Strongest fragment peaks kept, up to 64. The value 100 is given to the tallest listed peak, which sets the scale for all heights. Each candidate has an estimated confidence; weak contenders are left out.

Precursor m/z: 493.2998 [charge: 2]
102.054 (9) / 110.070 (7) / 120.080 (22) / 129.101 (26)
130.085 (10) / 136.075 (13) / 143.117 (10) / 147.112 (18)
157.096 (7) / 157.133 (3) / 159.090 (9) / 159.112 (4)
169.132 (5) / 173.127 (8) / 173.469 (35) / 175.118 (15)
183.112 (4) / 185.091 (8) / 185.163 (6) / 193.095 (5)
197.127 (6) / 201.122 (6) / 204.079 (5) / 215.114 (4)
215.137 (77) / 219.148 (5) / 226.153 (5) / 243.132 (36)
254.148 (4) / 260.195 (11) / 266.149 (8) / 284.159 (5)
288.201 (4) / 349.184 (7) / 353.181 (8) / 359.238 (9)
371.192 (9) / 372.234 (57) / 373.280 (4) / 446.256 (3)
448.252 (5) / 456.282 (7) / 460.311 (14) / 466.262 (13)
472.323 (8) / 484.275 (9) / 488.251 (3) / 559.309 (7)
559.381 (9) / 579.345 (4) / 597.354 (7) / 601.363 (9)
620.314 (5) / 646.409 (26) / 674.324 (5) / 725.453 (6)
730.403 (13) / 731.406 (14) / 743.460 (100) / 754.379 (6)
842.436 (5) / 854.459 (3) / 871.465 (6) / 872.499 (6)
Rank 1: IEPSVSLLK, 99%
Modifications: none
Monoisotopic mass: 984.5855 Da
Precursor error: -0.5 ppm
Share of listed intensity explained: 61%
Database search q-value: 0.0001
Measured neutral mass: 984.585 Da
Order not shown by the fragments: none
Interpreted peaks:
102.054 (9) = Imm-E / 110.070 (7) = n/a / 120.080 (22) = n/a / 129.101 (26) = y1-H2O
130.085 (10) = y1-NH3 / 136.075 (13) = n/a / 143.117 (10) = n/a / 147.112 (18) = y1
157.096 (7) = int(PS-CO) / 157.133 (3) = n/a / 159.090 (9) = n/a / 159.112 (4) = n/a
169.132 (5) = n/a / 173.127 (8) = int(SL-CO) / 173.469 (35) = n/a / 175.118 (15) = n/a
183.112 (4) = int(SL-H2O) / 185.091 (8) = int(PS) / 185.163 (6) = n/a / 193.095 (5) = n/a
197.127 (6) = n/a / 201.122 (6) = int(SL) / 204.079 (5) = n/a / 215.114 (4) = n/a
215.137 (77) = a2 / 219.148 (5) = n/a / 226.153 (5) = n/a / 243.132 (36) = b2
254.148 (4) = n/a / 260.195 (11) = y2 / 266.149 (8) = int(PSV-H2O) / 284.159 (5) = int(PSV)
288.201 (4) = n/a / 349.184 (7) = n/a / 353.181 (8) = n/a / 359.238 (9) = n/a
371.192 (9) = int(PSVS) / 372.234 (57) = y7^2 / 373.280 (4) = y3 / 446.256 (3) = n/a
448.252 (5) = n/a / 456.282 (7) = n/a / 460.311 (14) = y4 / 466.262 (13) = n/a
472.323 (8) = n/a / 484.275 (9) = int(PSVSL) / 488.251 (3) = n/a / 559.309 (7) = n/a
559.381 (9) = y5 / 579.345 (4) = n/a / 597.354 (7) = int(PSVSLL) / 601.363 (9) = n/a
620.314 (5) = n/a / 646.409 (26) = y6 / 674.324 (5) = n/a / 725.453 (6) = y7-H2O
730.403 (13) = n/a / 731.406 (14) = n/a / 743.460 (100) = y7 / 754.379 (6) = n/a
842.436 (5) = n/a / 854.459 (3) = n/a / 871.465 (6) = n/a / 872.499 (6) = y8

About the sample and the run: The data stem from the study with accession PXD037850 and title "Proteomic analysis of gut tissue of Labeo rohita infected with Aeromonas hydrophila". This one is from Labeo rohita. Recorded for this sample: material: intestine tissue; treatment: vehicle (PBS injection); time: 48 hours post infection. Cleaved with trypsin. Spectra from Orbitrap Fusion, fragmentation method HCD.